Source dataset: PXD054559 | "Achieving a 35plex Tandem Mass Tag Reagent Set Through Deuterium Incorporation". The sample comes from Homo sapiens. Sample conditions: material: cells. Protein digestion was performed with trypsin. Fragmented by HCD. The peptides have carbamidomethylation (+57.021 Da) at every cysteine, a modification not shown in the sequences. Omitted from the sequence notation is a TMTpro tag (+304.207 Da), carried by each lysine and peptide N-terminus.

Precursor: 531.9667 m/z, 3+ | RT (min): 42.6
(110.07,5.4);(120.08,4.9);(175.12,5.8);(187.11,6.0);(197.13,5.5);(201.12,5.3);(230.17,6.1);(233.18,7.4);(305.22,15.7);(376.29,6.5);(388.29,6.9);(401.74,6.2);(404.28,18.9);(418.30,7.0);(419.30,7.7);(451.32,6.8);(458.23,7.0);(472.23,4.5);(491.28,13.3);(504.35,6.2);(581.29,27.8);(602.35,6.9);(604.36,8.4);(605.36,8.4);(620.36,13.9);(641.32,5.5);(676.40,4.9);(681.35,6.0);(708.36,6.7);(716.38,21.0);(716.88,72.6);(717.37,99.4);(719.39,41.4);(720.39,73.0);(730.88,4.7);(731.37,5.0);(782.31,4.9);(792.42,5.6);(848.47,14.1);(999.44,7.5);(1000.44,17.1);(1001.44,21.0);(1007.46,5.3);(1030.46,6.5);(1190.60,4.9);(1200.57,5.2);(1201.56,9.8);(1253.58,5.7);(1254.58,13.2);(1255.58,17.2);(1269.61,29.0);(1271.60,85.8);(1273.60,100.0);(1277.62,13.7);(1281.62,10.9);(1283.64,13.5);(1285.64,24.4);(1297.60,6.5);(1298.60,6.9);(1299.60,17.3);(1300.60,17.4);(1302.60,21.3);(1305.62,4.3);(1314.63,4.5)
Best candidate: no peptide assigned